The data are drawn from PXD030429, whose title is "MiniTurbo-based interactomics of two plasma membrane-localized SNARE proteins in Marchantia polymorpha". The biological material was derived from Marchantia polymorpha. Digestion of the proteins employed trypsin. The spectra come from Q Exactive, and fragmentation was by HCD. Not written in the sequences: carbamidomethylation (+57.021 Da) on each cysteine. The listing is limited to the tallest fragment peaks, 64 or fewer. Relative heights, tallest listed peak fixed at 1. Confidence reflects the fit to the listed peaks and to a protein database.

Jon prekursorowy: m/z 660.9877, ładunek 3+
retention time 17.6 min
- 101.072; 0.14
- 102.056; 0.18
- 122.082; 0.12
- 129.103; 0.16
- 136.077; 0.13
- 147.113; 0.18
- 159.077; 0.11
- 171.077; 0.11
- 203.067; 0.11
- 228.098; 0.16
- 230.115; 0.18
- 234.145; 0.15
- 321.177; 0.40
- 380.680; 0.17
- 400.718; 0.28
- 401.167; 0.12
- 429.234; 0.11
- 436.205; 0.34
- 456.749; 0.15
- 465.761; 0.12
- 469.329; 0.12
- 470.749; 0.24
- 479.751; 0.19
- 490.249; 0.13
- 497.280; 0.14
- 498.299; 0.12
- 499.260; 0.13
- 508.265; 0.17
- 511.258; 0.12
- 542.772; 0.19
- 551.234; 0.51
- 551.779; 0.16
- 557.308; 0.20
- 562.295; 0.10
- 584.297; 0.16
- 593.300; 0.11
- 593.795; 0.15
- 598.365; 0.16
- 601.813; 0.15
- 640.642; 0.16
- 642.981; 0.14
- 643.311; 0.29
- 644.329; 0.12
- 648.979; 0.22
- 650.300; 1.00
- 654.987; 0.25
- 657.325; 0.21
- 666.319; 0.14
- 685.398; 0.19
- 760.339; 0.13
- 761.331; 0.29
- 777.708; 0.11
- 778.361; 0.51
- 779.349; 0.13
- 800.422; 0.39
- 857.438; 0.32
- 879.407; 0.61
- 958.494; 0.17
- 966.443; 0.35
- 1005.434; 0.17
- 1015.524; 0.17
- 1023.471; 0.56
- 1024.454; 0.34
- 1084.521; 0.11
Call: RKALESDGTGSTQVDDSSK, probability 0.99
Modified residues: none; Molecular formula: C78H133N25O35; Calculated monoisotopic mass: 1979.9396 Da; Error: +0.8 ppm; Intensity explained: 74%; Backbone bonds with an ion: 15 of 18; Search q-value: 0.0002; Neutral mass: 1979.941 Da
Marked peaks:
- immonium Q, 101.072
- immonium E, 102.056
- y1-18, 129.103
- y1, 147.113
- GT internal, 159.077
- SD internal, 203.067
- TQ internal, 230.115
- y2, 234.145
- y3, 321.177
- y7-18^2, 380.680
- b7^2, 400.718
- b8^2, 429.234
- y4, 436.205
- b4, 469.329
- b9-18^2, 470.749
- b9^2, 479.751
- b10-18^2, 499.260
- b10^2, 508.265
- b11-18^2, 542.772
- y5, 551.234
- b11^2, 551.779
- b12-18^2, 593.300
- b12-17^2, 593.795
- b5, 598.365
- y6, 650.300
- p-18^3, 654.987
- b13-18^2, 657.325
- b13^2, 666.319
- b6, 685.398
- y7-18, 760.339
- y7-17, 761.331
- y7, 778.361
- b7, 800.422
- b8, 857.438
- y8, 879.407
- b9, 958.494
- y9, 966.443
- y10-18, 1005.434
- b10, 1015.524
- y10, 1023.471
- b11-18, 1084.521